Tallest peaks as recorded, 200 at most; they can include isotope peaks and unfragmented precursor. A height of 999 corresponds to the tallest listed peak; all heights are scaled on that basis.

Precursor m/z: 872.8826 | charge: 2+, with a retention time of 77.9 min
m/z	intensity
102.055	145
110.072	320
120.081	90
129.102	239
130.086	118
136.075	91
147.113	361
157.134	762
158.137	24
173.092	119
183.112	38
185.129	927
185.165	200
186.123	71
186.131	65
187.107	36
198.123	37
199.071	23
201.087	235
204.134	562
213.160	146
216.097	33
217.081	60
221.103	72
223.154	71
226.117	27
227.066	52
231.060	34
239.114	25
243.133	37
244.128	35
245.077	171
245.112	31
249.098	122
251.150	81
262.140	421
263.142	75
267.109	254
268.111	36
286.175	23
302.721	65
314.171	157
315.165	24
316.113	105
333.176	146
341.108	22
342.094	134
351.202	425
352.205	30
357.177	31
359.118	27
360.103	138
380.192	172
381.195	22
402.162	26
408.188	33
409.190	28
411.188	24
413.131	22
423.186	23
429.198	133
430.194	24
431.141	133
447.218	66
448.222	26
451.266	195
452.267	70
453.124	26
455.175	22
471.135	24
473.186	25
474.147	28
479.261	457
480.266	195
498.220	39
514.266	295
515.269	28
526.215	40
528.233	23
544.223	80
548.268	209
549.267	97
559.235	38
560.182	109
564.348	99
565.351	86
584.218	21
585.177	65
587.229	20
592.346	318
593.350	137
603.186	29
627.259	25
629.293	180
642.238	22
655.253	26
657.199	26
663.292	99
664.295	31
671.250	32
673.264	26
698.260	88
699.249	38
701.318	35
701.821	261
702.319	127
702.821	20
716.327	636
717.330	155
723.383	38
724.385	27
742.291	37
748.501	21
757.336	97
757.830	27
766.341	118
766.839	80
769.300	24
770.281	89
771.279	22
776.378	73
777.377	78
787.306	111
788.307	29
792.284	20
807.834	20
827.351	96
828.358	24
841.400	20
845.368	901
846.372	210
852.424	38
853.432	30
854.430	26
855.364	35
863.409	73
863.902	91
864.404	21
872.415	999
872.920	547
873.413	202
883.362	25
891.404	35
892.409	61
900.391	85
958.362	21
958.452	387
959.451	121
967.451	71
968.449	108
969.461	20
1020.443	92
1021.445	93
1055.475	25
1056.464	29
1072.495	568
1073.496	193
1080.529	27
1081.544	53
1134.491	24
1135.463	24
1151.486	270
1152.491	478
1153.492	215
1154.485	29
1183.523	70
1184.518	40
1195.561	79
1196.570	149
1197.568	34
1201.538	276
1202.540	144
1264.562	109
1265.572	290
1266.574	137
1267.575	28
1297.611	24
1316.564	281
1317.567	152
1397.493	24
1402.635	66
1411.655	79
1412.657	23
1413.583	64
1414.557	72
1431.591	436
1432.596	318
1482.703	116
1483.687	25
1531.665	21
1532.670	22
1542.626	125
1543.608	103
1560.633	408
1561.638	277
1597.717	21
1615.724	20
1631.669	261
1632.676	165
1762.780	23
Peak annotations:
y1 +K 147.113
y2 +G 204.134
y3 +F 351.202
y4 +Y 514.266
y5 +D 629.293
y6 +S 716.327
y7 +E 845.368
y7(2+) 423.186
y8 +L 958.452
y9 +N 1072.495
y10 +E 1201.538
y11 +D 1316.564
y12 +D 1431.591
y13 +E 1560.633
y14 +A 1631.669
b2 +IA 185.129
b3 +E 314.171
b4 +D 429.198
b5 +D 544.223
b6 +E 673.264
b7 +N 787.306
b8 +L 900.391
y1-H2O 129.102
y1-NH3 130.086
y2-H2O 186.123
y2-NH3 187.107
y7-H2O 827.351
y9-NH3 1055.475
y9-NH3(2+) 528.233
y10-H2O 1183.523
y12-H2O 1413.583
y12-NH3 1414.557
y13-H2O 1542.626
y13-NH3 1543.608
b4-H2O 411.188
b5-H2O 526.215
b6-H2O 655.253
b7-H2O 769.300
b7-NH3 770.281
b8-NH3 883.362
a2 157.134
a3 286.175
int. AE-CO 173.092
int. ES-H2O 199.071
int. AE 201.087
int. ES 217.081
int. ED-H2O 227.066
int. DD 231.060
int. LE 243.133
int. ED 245.077
int. AED 316.113
int. DEN-H2O 341.108
int. EDD-H2O 342.094
int. ENL 357.177
int. DEN 359.118
int. EDD 360.103
int. AEDD 431.141
int. DDEN 474.147
imm. E 102.055
imm. F 120.081
imm. Y 136.075
a2 M+1 158.137
b2 M+1 186.131
y3 M+1 352.205
y4 M+1 515.269
y6 M+1 717.330
b7-NH3 M+1 771.279
b7 M+1 788.307
y7-H2O M+1 828.358
y7 M+1 846.372
y8 M+1 959.451
y9 M+1 1073.496
y10-H2O M+1 1184.518
y10 M+1 1202.540
y11 M+1 1317.567
y12 M+1 1432.596
y13 M+1 1561.638
y14 M+1 1632.676
Top hit: IAEDDENLESDYFGK (prob. 99%)
PTMs: none
Elemental formula: C75H109N17O31
Calculated mass: 1743.7475 Da
Error: +1.8 ppm
Share of listed intensity explained: 54%
Bond coverage: 14 of 14
From protein: Interleukin-18 (IL18, Q14116)
Protein's organism: Homo sapiens
Observed mass: 1743.751 Da
Stretches of unproven order: none

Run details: Sample source (organism): Homo sapiens. Recorded for this sample: material: saliva; clinical group: healthy; fraction: 8. The peptide ions were fragmented by HCD.